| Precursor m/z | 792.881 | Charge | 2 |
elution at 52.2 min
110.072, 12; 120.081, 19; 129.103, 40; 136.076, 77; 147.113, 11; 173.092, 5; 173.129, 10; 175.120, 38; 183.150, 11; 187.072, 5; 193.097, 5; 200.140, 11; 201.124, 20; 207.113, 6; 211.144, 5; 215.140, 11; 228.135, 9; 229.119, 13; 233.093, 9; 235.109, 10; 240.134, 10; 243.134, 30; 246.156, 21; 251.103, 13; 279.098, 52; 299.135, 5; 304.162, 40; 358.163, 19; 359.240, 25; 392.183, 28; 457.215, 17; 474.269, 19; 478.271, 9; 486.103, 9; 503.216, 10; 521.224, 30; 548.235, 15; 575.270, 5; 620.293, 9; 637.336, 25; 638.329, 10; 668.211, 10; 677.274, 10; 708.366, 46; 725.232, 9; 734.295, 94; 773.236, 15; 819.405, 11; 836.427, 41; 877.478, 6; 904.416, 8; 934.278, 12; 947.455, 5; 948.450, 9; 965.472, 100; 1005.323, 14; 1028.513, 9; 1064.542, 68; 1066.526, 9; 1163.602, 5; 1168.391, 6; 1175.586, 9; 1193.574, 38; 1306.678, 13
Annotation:
175.12	y1 +R
246.16	y2 +A
359.24	y3 +L
474.27	y4 +D
637.34	y5 +Y
708.37	y6 +A
836.43	y7 +Q
965.47	y8 +E
1064.54	y9 +V
1193.57	y10 +E
1306.68	y11 +L
279.10	b2 +YD
392.18	b3 +L
521.22	b4 +E
620.29	b5 +V
819.41	y7-NH3
947.46	y8-H2O
948.45	y8-NH3
1175.59	y10-H2O
503.22	b4-H2O
251.10	a2
201.12	internal-DL-CO
207.11	internal-AY-CO
215.14	internal-LE-CO
229.12	internal-DL
235.11	internal-AY
243.13	internal-LE
358.16	internal-DLE
136.08	imm. Y
Interpretation: YDLEVEQAYDLAR
ID confidence: 0.99
Other possibilities: none in contention
Elemental formula: C70H105N17O25
From protein: Proteasome subunit beta type-5 (PSMB5, P28074)
Location: 204-216
Organism: Homo sapiens
Order taken from the database: Y1-D2

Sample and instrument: Origin (species): Homo sapiens. Fragmentation type: HCD.